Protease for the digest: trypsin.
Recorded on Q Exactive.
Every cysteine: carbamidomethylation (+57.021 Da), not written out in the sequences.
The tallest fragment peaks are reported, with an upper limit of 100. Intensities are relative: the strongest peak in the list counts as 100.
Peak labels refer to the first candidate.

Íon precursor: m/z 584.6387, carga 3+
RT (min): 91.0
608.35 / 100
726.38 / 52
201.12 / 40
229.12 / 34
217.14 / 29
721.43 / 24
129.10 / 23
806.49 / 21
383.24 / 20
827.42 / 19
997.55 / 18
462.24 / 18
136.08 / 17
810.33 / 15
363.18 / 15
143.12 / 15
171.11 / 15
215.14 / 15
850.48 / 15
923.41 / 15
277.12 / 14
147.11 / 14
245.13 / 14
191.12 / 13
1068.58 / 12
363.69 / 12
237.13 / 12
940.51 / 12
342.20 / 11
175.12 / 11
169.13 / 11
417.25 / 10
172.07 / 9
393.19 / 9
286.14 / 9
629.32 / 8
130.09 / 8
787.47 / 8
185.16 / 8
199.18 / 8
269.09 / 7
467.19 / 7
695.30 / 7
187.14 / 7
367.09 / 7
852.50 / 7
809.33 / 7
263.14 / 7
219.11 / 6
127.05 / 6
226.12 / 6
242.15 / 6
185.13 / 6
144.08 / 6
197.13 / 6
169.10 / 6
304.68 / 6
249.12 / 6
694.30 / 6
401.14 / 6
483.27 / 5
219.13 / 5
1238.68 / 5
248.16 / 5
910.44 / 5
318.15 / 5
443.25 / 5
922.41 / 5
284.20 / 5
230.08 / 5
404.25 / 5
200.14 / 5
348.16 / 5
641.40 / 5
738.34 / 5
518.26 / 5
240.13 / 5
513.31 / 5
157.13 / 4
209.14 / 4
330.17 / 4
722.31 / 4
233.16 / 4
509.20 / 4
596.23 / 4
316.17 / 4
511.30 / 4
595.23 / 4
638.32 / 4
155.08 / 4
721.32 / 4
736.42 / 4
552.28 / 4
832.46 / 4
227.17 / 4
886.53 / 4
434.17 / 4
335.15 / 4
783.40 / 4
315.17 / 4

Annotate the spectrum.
[(608.35, "y5"), (721.43, "y6"), (129.10, "y1-H2O"), (383.24, "y3"), (997.55, "y8"), (462.24, "int PQHV"), (363.18, "int PQH"), (850.48, "y7"), (147.11, "y1"), (1068.58, "y9"), (172.07, "b2"), (286.14, "int DLG"), (130.09, "y1-NH3"), (269.09, "b3-NH3"), (242.15, "int GLA"), (144.08, "a2"), (304.68, "y5 2+"), (401.14, "b4"), (1238.68, "y11"), (284.20, "int LGL"), (348.16, "int AFE"), (738.34, "b8-NH3"), (511.30, "y4"), (832.46, "y7-H2O")]

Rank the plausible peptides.
NGNDLGLAFEIPQHVK
Probability: 0.99
Also possible: nothing close
Likely interfering peptide: DILTPPDLER/2 at m/z 584.81, with y1 175.12, b2 229.12, b3 342.20, y3 417.25, b4 443.25, y5 629.32, y6 726.38, y7 827.42, y8 940.51